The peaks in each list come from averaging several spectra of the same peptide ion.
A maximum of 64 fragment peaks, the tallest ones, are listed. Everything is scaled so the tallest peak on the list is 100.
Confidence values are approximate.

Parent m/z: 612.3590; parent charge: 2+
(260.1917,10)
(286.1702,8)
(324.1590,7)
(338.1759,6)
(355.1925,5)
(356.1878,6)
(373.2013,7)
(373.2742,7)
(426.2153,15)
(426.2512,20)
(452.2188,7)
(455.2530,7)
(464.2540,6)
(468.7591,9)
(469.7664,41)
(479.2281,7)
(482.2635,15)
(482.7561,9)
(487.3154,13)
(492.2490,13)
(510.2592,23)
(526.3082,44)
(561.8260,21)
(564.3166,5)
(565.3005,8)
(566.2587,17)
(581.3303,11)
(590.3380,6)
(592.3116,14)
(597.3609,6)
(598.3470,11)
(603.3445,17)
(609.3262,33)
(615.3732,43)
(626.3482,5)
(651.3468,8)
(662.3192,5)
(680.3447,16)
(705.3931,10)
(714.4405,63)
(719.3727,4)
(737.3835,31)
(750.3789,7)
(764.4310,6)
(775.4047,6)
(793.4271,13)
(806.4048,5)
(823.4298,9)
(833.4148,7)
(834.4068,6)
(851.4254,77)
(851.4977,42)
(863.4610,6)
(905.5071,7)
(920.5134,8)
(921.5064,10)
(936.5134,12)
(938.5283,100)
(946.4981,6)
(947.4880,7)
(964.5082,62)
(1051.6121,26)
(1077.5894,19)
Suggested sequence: TAISHVQNLIK (99%)
Mods: none
Molecular formula: C54H94N16O16
Calculated mass: 1222.7034 Da
Bonds covered: 10 of 10
Residues whose order the peaks leave open: none
Explained peaks: y_8 at 938.53, b_8 at 851.43, y_6 at 714.44, b_9 at 964.51, y_9++ at 526.31, y_5 at 615.37, y_7 at 851.50, y_8++ at 469.77, b_6 at 609.33, b_7 at 737.38, y_9 at 1051.61, b_5 at 510.26, y_10++ at 561.83, y_7++ at 426.25, b_10 at 1077.59, precursor-H2O++ at 603.34, a_5 at 482.26, b_8++ at 426.22, y_4 at 487.32, b_5-H2O at 492.25, a_9 at 936.51, a_6 at 581.33, y_5-NH3 at 598.35, y_2 at 260.19, y_8-NH3 at 921.51, a_8 at 823.43, b_9++ at 482.76, y_8-H2O at 920.51, b_3 at 286.17, b_4 at 373.20, b_9-NH3 at 947.49, int HVQN at 479.23, b_8-H2O at 833.41, int VQNL at 455.25, int SHVQ at 452.22, y_3 at 373.27, int SHV at 324.16, b_8-H2O isotope at 834.41, int QNL at 356.19, int ISH at 338.18, b_9-H2O at 946.50, b_4-H2O at 355.19, b_7-H2O at 719.37

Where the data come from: The sample originates from Zea mays. MS2 fragmentation method: CID.